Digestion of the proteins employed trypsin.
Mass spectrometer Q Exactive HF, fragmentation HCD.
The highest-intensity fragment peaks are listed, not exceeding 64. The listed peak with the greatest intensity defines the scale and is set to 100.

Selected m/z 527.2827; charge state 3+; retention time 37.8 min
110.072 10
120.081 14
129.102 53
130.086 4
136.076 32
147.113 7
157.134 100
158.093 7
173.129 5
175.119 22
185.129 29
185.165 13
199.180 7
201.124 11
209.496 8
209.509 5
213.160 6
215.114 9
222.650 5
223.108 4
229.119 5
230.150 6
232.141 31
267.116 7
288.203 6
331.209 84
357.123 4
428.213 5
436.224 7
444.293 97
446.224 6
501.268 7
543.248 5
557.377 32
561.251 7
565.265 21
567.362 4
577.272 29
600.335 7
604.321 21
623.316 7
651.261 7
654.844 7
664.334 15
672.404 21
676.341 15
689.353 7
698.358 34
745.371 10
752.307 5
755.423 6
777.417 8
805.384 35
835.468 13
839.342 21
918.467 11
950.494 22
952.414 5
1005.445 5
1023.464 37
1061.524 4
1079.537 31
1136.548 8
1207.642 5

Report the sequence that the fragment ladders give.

Precursor: m/z 527.2827; charge: 3+; neutral mass: 1578.826 Da.

y ladder, read from the C-terminal end, beginning with water plus a proton (19.018):
y1 175.119: +156.101 = R
y2 232.141: +57.022 = G
y3 331.209: +99.068 = V
y4 444.293: +113.084 = L/I
y5 557.377: +113.084 = L/I
y6 672.404: +115.027 = D
y7 835.468: +163.064 = Y
y8 950.494: +115.026 = D
y9 1079.537: +129.043 = E
y10 1207.642: +128.105 = K
Going from the last y ion to the whole peptide (MH+): 372.19 = an unresolved gap

b ladder, read from the N-terminal end, beginning with a proton (1.007):
b2 185.129: +184.122 = tentatively A + L/I, order unknown
b(n) 745.371: +560.242 = an unresolved gap
b(n) 1023.464: +278.093 = tentatively D + Y, or F + M, or M + M(+15.99), order unknown
b(n) 1136.548: +113.084 = L/I

Given the precursor mass, the b ion at 185.129 and the y ion at 1207.642 break bonds that are 188.07 apart: tentatively G + M, or S + T, order unknown

These singly charged ions give only part of the sequence: <184.122><188.07>KEDYDLLVGR. L = Leu or Ile.

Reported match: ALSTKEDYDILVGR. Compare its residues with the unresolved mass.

The gap of 184.122 is AL, calculated 184.121.
The gap of 188.07 is ST, calculated 188.080.
The peptide's calculated mass is 1578.825 Da.

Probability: 99%
Assigned peaks:
  136.08 immonium Y
  157.13 a2
  158.09 y1-NH3
  173.13 internal-LS-CO
  175.12 y1
  185.13 b2
  185.17 internal-LV-CO
  201.12 internal-LS
  213.16 internal-LV
  215.11 y2-NH3
  222.65 y4++
  229.12 internal-DI
  230.15 internal-TK
  232.14 y2
  331.21 y3
  444.29 y4
  446.22 internal-STKE
  557.38 y5
  604.32 y10++
  654.84 y11++
  672.40 y6
  689.35 y12-H2O++
  698.36 y12++
  745.37 b7
  835.47 y7
  950.49 y8
  1005.45 b9-H2O
  1023.46 b9
  1061.52 y9-H2O
  1079.54 y9
  1136.55 b10
  1207.64 y10